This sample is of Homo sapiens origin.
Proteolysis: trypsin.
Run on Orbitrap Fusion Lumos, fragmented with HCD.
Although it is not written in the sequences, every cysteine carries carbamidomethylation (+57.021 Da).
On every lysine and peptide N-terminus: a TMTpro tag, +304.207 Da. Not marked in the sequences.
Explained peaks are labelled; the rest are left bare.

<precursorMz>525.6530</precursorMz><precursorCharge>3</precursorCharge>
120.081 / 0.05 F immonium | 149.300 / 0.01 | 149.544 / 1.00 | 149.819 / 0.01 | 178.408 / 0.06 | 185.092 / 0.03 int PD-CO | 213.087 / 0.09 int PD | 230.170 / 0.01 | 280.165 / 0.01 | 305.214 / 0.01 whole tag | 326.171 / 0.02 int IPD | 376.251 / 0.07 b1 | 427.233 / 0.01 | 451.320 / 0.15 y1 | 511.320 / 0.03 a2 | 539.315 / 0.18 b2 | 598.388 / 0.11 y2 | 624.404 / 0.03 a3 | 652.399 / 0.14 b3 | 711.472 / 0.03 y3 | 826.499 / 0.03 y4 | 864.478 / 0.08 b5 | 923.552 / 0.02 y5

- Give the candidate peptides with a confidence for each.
    AYIPDLFK - 0.99

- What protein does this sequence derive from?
  Chromodomain-helicase-DNA-binding protein 6 (CHD6, Q8TD26), residues 1962 to 1969.